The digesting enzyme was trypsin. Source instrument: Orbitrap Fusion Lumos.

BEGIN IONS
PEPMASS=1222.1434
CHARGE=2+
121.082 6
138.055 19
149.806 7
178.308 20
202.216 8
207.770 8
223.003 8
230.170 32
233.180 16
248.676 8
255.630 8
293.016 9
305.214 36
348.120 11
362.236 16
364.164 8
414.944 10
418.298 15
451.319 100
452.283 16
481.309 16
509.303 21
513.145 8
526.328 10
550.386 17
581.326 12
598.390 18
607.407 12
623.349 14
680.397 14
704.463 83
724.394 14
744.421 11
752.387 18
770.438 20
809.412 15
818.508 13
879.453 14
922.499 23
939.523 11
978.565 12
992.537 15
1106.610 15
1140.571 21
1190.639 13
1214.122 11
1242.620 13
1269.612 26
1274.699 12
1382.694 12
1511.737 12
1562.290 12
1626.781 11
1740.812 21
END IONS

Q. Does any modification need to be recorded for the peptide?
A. Yes. Reportable: a TMTpro tag on the N-terminus, dioxidation on W7 and a TMTpro tag on K16.

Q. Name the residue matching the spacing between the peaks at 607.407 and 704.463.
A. It works out to 97.056, which fits proline (P) (residue mass 97.053).

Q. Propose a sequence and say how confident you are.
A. (+304.21)-GFNEGLW(+31.99)EIENNPGVK(+304.21) [high]

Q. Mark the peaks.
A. 451.319 -> y1 +K(+304.21), 550.386 -> y2 +V, 607.407 -> y3 +G, 704.463 -> y4 +P, 818.508 -> y5 +N, 362.236 -> b1 +(+304.21)-G, 509.303 -> b2 +F, 623.349 -> b3 +N, 752.387 -> b4 +E, 809.412 -> b5 +G, 922.499 -> b6 +L, 1140.571 -> b7 +W(+31.99), 1269.612 -> b8 +E, 1382.694 -> b9 +I, 1511.737 -> b10 +E, 481.309 -> a2, 724.394 -> a4, 348.120 -> internal W(+31.99)E, 305.214 -> tag ion

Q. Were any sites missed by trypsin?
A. None.

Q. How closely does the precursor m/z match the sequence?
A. We calculate m/z 1222.1411, so the error is +1.9 ppm.

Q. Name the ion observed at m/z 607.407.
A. The signal at m/z 607.407 corresponds to y3, namely the last 3 residues (GVK), charge 1+.